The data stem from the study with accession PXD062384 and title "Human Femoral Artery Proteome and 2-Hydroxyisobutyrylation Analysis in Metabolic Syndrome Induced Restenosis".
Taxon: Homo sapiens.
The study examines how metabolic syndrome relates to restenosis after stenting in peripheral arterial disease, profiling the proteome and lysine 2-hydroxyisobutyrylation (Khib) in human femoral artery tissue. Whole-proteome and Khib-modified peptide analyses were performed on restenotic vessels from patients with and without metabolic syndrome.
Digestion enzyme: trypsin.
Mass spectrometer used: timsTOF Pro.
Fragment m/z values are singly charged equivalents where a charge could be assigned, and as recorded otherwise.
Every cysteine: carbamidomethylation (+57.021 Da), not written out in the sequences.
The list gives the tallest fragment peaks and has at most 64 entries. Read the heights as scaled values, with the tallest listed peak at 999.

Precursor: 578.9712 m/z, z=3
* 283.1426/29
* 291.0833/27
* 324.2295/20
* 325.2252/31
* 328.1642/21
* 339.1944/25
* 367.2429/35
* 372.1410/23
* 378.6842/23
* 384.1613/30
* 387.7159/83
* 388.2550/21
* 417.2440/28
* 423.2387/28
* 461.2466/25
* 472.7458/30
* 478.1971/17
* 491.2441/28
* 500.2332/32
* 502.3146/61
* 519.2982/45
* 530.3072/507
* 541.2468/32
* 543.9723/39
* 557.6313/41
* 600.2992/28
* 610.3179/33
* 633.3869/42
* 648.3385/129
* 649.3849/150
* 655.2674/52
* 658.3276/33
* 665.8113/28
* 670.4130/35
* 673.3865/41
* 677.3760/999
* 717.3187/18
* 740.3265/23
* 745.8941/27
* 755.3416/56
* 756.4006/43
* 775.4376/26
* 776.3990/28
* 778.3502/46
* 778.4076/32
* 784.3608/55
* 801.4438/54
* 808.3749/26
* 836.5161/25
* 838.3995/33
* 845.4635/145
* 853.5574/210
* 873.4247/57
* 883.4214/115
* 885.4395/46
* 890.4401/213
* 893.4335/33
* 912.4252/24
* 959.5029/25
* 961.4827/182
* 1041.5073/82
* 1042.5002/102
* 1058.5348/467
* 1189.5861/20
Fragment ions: y3 +LQK = 388.2550 | y4 +M = 519.2982 | y5 +E = 648.3385 | y6 +Q = 776.3990 | y7 +N = 890.4401 | y8 +A = 961.4827 | y9 +P = 1058.5348 | b3 +RIP = 367.2429 | b4 +Y = 530.3072 | b5 +F = 677.3760 | b5++ = 339.1944 | b6++ +P = 387.7159 | b7 +A = 845.4635 | b7++ = 423.2387 | b8 +N = 959.5029 | y7-NH3 = 873.4247 | y9-NH3 = 1041.5073 | b10-NH3++ = 600.2992 | b11-NH3++ = 665.8113 | a4 = 502.3146 | a5 = 649.3849 | PAN internal = 283.1426
Top hit: RIPYFPANQEMLQK (0.99)
Molecular formula: C79H123N21O21S; Explained intensity: 66%; Bonds covered: 9 of 13; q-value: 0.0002; From protein: Adenylosuccinate synthetase isozyme 1 (ADSS1, Q8N142); Protein positions: 385-398; Protein's organism: Homo sapiens; Observed mass: 1733.892 Da